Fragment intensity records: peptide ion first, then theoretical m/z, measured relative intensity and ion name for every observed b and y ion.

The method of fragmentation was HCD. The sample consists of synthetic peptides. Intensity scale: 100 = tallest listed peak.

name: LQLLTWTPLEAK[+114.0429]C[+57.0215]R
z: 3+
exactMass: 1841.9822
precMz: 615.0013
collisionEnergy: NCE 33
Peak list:
175.119(3.00) y1
242.150(50.00) b2
324.666(2.00) y4++
335.150(8.00) y2
355.234(18.99) b3
389.187(6.00) y5++
445.729(2.00) y6++
468.318(3.00) b4
494.256(52.98) y7++
544.779(12.00) y8++
569.366(5.00) b5
577.287(12.00) y3
637.819(2.00) y9++
648.325(28.00) y4
688.343(2.00) y10++
744.885(1.00) y11++
755.445(3.00) b6
777.367(45.00) y5
856.493(3.00) b7
890.451(18.01) y6
987.504(100.00) y7
1088.552(18.01) y8
1274.631(5.00) y9
1375.679(4.00) y10

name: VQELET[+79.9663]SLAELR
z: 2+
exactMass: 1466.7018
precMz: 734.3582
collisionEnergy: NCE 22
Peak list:
175.119(42.99) y1
228.134(100.00) b2
288.203(52.98) y2
357.177(62.99) b3
417.246(50.98) y3
470.261(32.01) b4
488.283(64.99) y4
620.795(26.00) y10++
684.824(79.98) y11++
688.399(26.00) y6
998.455(41.99) y8
1111.539(43.99) y9
1240.582(87.99) y10
1293.597(22.00) b11

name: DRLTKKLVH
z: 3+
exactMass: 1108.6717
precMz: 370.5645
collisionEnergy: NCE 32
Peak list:
156.077(100.00) y1
248.666(5.00) y4++
255.145(22.00) y2
272.135(17.00) b2
312.713(2.00) y5++
368.229(20.00) y3
371.732(7.00) b6++
385.219(8.00) b3
428.274(5.00) b7++
477.808(4.00) b8++
486.267(14.00) b4
496.324(18.01) y4
614.362(18.01) b5
624.419(2.00) y5
742.457(3.00) b6

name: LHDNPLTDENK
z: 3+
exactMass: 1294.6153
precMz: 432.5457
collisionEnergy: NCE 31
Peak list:
147.113(6.00) y1
251.150(16.00) b2
261.156(17.00) y2
289.140(3.00) b5++
366.177(6.00) b3
390.198(10.00) y3
480.220(100.00) b4
505.225(11.00) y4
577.273(24.00) b5
606.273(64.99) y5
690.357(1.00) b6
719.357(2.00) y6

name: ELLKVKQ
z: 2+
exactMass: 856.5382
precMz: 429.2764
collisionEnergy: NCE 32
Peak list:
147.076(100.00) y1
243.134(40.99) b2
251.671(6.00) y4++
275.171(72.02) y2
308.213(21.00) y5++
356.218(6.00) b3
364.755(14.00) y6++
374.240(52.98) y3
484.313(7.00) b4
502.335(81.01) y4
583.381(16.00) b5
615.419(93.99) y5
711.476(11.00) b6
728.503(8.00) y6

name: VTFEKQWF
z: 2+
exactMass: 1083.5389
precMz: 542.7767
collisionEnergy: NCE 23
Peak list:
166.086(24.00) y1
201.123(62.99) b2
352.166(8.00) y2
442.719(26.00) y6++
460.237(11.00) b7++
493.243(12.00) y7++
608.319(8.00) y4
733.388(18.01) b6
737.362(17.00) y5
884.430(100.00) y6
919.467(31.01) b7
985.478(27.00) y7

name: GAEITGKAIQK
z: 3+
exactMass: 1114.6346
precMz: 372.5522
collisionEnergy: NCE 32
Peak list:
129.066(77.00) b2
147.113(60.01) y1
258.108(10.00) b3
275.171(27.00) y2
322.708(16.00) y6++
373.232(64.01) y7++
388.255(29.00) y3
429.774(13.00) y8++
459.293(54.00) y4
494.295(5.00) y9++
587.388(17.00) y5
644.409(56.98) y6
745.457(100.00) y7

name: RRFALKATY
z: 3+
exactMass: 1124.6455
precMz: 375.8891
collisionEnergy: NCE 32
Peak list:
157.108(5.00) b2++
182.081(52.00) y1
230.643(2.00) b3++
266.161(8.00) b4++
283.129(13.00) y2
313.210(2.00) b2
322.703(14.00) b5++
386.751(100.00) b6++
422.269(22.00) b7++
460.278(2.00) b3
472.793(8.00) b8++
531.315(4.00) b4
644.399(13.00) b5
772.494(2.00) b6

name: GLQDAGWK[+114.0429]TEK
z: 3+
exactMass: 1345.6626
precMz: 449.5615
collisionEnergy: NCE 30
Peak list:
147.113(33.01) y1
171.113(40.99) b2
276.155(15.00) y2
299.171(7.00) b3
310.174(5.00) y4++
377.203(64.99) y3
403.214(23.00) y5++
414.198(7.00) b4
431.725(17.00) y6++
467.243(15.00) y7++
588.786(5.00) y9++
619.341(100.00) y4
805.420(33.01) y5
862.442(52.98) y6
933.479(33.01) y7
1048.506(11.00) y8

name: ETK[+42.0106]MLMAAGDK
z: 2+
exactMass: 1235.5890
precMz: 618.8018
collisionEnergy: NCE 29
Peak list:
147.113(8.00) y1
231.098(5.00) b2
262.140(5.00) y2
319.161(26.00) y3
390.198(29.00) y4
401.203(12.00) b3
461.235(47.00) y5
503.757(29.00) y9++
532.244(3.00) b4
554.280(6.00) y10++
592.276(79.98) y6
705.360(100.00) y7
836.400(93.99) y8
1006.506(23.00) y9
1107.554(2.00) y10

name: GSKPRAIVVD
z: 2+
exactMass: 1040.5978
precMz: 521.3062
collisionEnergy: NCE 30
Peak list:
134.045(11.00) y1
145.061(4.00) b2
233.113(47.00) y2
273.156(2.00) b3
332.182(3.00) y3
355.719(17.00) b7++
405.253(81.98) b8++
449.279(8.00) y8++
454.787(60.99) b9++
492.795(1.00) y9++
597.347(2.00) b6
710.431(25.00) b7
769.457(50.00) y7
809.499(100.00) b8
897.552(3.00) y8
908.568(10.00) b9

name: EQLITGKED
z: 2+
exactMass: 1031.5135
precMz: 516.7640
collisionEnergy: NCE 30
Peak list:
134.045(10.00) y1
258.108(35.01) b2
263.087(3.00) y2
331.671(3.00) y6++
371.193(16.00) b3
391.182(10.00) y3
448.204(37.99) y4
549.251(100.00) y5
662.336(50.00) y6
775.420(37.01) y7

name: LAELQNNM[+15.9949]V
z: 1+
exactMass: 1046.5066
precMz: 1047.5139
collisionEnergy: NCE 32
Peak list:
185.128(47.00) b2
265.122(34.01) y2
314.171(100.00) b3
379.165(22.00) y3
427.255(32.01) b4
493.208(18.01) y4
555.314(17.00) b5
621.266(10.00) y5
669.357(14.00) b6
783.400(12.00) b7
930.435(6.00) b8